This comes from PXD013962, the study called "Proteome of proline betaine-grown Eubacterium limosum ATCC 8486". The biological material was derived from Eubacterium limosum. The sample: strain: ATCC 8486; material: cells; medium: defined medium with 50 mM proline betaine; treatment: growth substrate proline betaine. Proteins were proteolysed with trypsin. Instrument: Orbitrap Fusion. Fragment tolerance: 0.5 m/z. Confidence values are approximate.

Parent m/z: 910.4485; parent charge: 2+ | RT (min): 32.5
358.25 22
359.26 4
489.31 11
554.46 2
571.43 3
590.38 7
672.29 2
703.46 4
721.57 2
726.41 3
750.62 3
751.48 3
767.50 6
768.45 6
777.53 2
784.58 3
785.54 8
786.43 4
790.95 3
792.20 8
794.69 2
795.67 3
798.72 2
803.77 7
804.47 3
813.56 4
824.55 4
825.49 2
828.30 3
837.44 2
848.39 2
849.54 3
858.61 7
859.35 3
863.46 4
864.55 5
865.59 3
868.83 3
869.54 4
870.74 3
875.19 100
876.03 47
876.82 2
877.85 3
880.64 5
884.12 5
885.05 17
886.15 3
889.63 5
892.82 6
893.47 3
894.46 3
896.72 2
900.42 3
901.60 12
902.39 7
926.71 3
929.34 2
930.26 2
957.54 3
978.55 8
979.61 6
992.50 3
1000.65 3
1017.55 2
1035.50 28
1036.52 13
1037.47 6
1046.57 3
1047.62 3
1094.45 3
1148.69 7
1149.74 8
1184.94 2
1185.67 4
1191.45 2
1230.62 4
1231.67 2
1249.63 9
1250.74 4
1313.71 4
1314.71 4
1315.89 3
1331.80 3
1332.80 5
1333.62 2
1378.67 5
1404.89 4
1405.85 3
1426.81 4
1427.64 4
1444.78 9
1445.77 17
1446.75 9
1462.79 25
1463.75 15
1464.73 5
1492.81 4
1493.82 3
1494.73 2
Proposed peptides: {"TLLNETIGDSWTMPNK": 0.99}
Mods: none
Error: +0.1 ppm
Matched intensity: 41%
Bonds covered: 10 of 15
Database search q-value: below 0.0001
Measured neutral mass: 1818.882 Da
Residues whose order the peaks leave open: T1-L3, S10-W11, P14-K16
Assignments:
1035.50  y9+
1462.79  b13+
358.25  y3+
1445.77  b13-NH3+
1463.75  b13+ iso1
1036.52  y9+ iso1
901.60  p-H2O++
489.31  y4+
1444.78  b13-H2O+
1446.75  b13-NH3+ iso1
1249.63  y11+
978.55  y8+
785.54  b7+
1148.69  y10+
590.38  y5+
767.50  b7-H2O+
979.61  y8+ iso1
1378.67  y12+
1314.71  b12-NH3+
359.26  y3+ iso1
786.43  b7+ iso1
824.55  b8-H2O+
1250.74  y11+ iso1
1492.81  y13+
1230.62  b11+
863.46  y7+
1313.71  b12-H2O+
1315.89  b12-NH3+ iso1
571.43  b5+
1493.82  y13+ iso1
1331.80  b12+
957.54  b9+
1017.55  y9-H2O+